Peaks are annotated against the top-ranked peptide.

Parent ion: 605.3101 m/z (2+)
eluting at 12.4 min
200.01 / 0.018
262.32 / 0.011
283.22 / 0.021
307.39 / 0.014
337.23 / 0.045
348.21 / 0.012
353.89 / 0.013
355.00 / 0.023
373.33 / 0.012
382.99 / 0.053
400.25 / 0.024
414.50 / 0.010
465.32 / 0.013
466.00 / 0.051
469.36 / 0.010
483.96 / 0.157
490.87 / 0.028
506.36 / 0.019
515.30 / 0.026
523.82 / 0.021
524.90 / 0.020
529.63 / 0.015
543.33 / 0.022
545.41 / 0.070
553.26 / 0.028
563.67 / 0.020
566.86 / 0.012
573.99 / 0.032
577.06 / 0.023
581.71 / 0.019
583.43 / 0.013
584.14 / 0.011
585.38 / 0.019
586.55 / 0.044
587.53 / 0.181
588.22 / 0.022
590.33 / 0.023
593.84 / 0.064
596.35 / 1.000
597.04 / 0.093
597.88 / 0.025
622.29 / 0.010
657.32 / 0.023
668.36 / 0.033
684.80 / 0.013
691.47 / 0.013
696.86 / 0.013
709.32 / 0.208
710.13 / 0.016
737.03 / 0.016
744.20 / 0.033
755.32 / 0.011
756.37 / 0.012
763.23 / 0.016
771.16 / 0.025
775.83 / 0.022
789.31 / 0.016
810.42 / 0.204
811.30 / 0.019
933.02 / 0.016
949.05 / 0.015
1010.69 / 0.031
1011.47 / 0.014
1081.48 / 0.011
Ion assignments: 709.32: y(7), 810.42: y(8), 1010.69: y(10), 400.25: b(4), 283.22: b(3)-18, 483.96: b(5)-17, 596.35: precursor-18^2, 710.13: y(7) 13C, 811.30: y(8) 13C
Proposed peptide: QATVTPASGSYK
Probability correct: 98%
Modifications: none
Molecular formula: C52H84N14O19
Precursor mass error: +1.6 ppm
Intensity explained: 54%
Bonds covered: 3 of 11
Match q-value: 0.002
Protein match: Cell wall hydrolase/muramidase (acm2, F9URD9)
Position in protein: 486-497
Protein's organism: Lactiplantibacillus plantarum
Cleavage: one end was not made by the enzyme
Residues whose order the peaks leave open: Q1-A2, T3-V4, P6-K12

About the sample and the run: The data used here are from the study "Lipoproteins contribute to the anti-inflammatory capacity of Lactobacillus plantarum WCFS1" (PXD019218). Species: Lactiplantibacillus plantarum WCFS1. Sample conditions: strain: WCFS1; material: culture supernatant proteins; medium: chemically defined medium; extract: TCA precipitation, SDS-PAGE gel slices; genotype: lgt deletion mutant; fraction: gel slice 2. The digestion used trypsin. Instrument and fragmentation method: LTQ Orbitrap, CID. MS2 resolution: low (0.5 m/z tolerance).